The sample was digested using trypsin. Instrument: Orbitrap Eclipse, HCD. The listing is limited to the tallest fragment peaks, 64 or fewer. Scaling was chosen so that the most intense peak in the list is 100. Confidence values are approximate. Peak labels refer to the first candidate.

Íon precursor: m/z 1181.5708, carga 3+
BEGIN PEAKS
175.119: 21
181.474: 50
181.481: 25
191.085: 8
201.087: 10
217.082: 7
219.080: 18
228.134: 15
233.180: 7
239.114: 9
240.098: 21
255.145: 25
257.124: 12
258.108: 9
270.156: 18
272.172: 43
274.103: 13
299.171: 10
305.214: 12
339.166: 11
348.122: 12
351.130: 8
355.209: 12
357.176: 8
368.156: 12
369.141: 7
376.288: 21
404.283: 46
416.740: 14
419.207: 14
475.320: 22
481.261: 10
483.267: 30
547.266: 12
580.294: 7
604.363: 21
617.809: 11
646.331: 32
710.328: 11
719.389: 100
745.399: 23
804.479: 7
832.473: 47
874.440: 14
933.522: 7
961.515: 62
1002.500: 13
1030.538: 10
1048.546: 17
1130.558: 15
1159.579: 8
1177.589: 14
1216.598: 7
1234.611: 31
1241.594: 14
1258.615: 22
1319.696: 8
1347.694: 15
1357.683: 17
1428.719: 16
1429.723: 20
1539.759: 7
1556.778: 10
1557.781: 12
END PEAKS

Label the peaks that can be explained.
175.119 -> y1 +R; 272.172 -> y2 +P; 419.207 -> y3 +M(+15.99); 547.266 -> y5 +GA; 710.328 -> y6 +Y; 404.283 -> b1 +(+304.21)-V; 475.320 -> b2 +A; 604.363 -> b3 +E; 719.389 -> b4 +D; 832.473 -> b5 +L; 961.515 -> b6 +E; 1048.546 -> b7 +S; 1177.589 -> b8 +E; 1234.611 -> b9 +G; 1347.694 -> b10 +L; 255.145 -> y2-NH3; 355.209 -> y3-CH4SO; 483.267 -> y5-CH4SO; 646.331 -> y6-CH4SO; 745.399 -> y7-CH4SO; 874.440 -> y8-CH4SO; 1002.500 -> y9-CH4SO; 1130.558 -> y10-CH4SO; 1258.615 -> y11-CH4SO; 1357.683 -> y12-CH4SO; 1428.719 -> y13-CH4SO; 1556.778 -> y14-CH4SO; 1030.538 -> b7-H2O; 1159.579 -> b8-H2O; 1216.598 -> b9-H2O; 376.288 -> a1; 804.479 -> a5; 933.522 -> a6; 1319.696 -> a10; 191.085 -> internal M(+15.99)A-CO; 201.087 -> internal AE; 217.082 -> internal ES; 219.080 -> internal M(+15.99)A; 228.134 -> internal VQ; 240.098 -> internal QE-H2O; 257.124 -> internal QQ; 258.108 -> internal QE; 274.103 -> internal SEG; 299.171 -> internal VQA; 339.166 -> internal EVQ-H2O; 348.122 -> internal M(+15.99)AE; 357.176 -> internal EVQ; 305.214 -> cleaved tag; 1429.723 -> y13-CH4SO isotope; 1557.781 -> y14-CH4SO isotope

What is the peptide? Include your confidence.
(+304.21)-VAEDLESEGLM(+15.99)AEEVQAVQQQEVYGAM(+15.99)PR (very strong, 99%)

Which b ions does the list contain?
b1, b2, b3, b4, b5, b6, b7, b8, b9 and b10.

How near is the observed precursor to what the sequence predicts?
The m/z should be 1181.5698 in theory, so the error is +0.8 ppm.

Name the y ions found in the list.
y1, y2, y3, y5 and y6.